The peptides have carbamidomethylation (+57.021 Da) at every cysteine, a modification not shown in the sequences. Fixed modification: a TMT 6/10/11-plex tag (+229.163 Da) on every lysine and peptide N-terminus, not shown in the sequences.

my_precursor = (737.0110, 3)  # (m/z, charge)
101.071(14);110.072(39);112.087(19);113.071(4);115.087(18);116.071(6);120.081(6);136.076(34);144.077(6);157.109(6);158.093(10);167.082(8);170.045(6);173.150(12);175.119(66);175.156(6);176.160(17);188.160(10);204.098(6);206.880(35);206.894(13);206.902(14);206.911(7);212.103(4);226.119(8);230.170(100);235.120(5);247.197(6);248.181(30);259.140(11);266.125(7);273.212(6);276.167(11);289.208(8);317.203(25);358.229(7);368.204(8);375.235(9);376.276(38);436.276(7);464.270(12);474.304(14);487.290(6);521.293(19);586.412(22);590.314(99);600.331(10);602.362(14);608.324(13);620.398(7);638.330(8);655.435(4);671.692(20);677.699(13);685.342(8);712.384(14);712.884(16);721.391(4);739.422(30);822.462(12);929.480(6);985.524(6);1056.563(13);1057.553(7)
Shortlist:
1) SFGS[Phospho]PNRAYT[Phospho]HQVVTR [0.99]
Calculated monoisotopic mass: 2208.0081 Da
Precursor error: +1.4 ppm
Backbone bonds with an ion: 9 of 15
Assignments:
101.071(14) <imm(Q)>;110.072(39) <imm(H)>;112.087(19) <imm(R-NH3)>;113.071(4) <unknown>;115.087(18) <unknown>;116.071(6) <unknown>;120.081(6) <imm(F)>;136.076(34) <imm(Y)>;144.077(6) <unknown>;157.109(6) <y1-H2O>;158.093(10) <y1-NH3>;167.082(8) <unknown>;170.045(6) <unknown>;173.150(12) <unknown>;175.119(66) <y1>;175.156(6) <unknown>;176.160(17) <unknown>;188.160(10) <unknown>;204.098(6) <unknown>;206.880(35) <unknown>;206.894(13) <unknown>;206.902(14) <unknown>;206.911(7) <unknown>;212.103(4) <int. PN>;226.119(8) <unknown>;230.170(100) <cleaved tag>;235.120(5) <unknown>;247.197(6) <unknown>;248.181(30) <unknown>;259.140(11) <y2-NH3>;266.125(7) <int. HQ>;273.212(6) <unknown>;276.167(11) <y2>;289.208(8) <a1>;317.203(25) <b1>;358.229(7) <unknown>;368.204(8) <int. PNR>;375.235(9) <y3>;376.276(38) <unknown>;436.276(7) <a2>;464.270(12) <b2>;474.304(14) <y4>;487.290(6) <unknown>;521.293(19) <b3>;586.412(22) <unknown>;590.314(99) <b4-H3PO4>;600.331(10) <unknown>;602.362(14) <y5>;608.324(13) <unknown>;620.398(7) <unknown>;638.330(8) <unknown>;655.435(4) <unknown>;671.692(20) <unknown>;677.699(13) <unknown>;685.342(8) <unknown>;712.384(14) <y12-H3PO4++>;712.884(16) <y12-H3PO4++ isotope>;721.391(4) <unknown>;739.422(30) <y6>;822.462(12) <y7-H3PO4>;929.480(6) <unknown>;985.524(6) <y8-H3PO4>;1056.563(13) <y9-H3PO4>;1057.553(7) <y9-H3PO4 isotope>

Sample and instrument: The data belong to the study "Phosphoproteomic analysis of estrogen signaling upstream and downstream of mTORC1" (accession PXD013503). The sample was taken from Homo sapiens. The sample: strain: MCF-7; material: cells; mixed conditions: estrogen; estrogen plus rapamycin. Instrument = Q Exactive.